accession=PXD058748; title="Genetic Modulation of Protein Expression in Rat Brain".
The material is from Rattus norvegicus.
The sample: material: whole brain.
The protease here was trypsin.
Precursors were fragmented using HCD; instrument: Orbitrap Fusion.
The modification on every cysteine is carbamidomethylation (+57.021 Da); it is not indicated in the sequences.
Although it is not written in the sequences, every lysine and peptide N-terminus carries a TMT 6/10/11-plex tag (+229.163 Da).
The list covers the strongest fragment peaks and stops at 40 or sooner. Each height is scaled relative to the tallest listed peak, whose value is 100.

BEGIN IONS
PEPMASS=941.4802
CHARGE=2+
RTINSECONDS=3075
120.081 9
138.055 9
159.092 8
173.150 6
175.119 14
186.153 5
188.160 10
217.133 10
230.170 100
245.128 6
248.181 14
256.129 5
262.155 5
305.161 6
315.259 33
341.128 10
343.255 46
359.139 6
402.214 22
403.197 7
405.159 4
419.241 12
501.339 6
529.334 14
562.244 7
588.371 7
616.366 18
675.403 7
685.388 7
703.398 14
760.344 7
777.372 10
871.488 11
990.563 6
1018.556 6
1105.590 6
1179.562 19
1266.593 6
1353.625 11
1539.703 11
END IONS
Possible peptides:
* LWSSPAFSPTCPFR - firm
Molecular formula: C85[13C]4H129N20[15N]O22S
Calculated monoisotopic mass: 1880.9446 Da
Error: +0.6 ppm
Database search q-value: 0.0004
Neutral mass: 1880.946 Da
Peak annotations:
120.08	immonium F
159.09	immonium W
175.12	y1
217.13	int PF-CO
230.17	tag ion
245.13	int PF
256.13	int SPA
305.16	y2-NH3
315.26	a1
341.13	int PTC-H2O
343.26	b1
359.14	int PTC
402.21	y3-NH3
403.20	int SPAF
405.16	int CPF
419.24	y3
501.34	a2
529.33	b2
562.24	y4-NH3
588.37	a3
616.37	b3
675.40	a4
685.39	b4-H2O
703.40	b4
760.34	y6-NH3
777.37	y6
871.49	b6
990.56	a7
1018.56	b7
1105.59	b8
1179.56	y10
1266.59	y11
1353.63	y12
1539.70	y13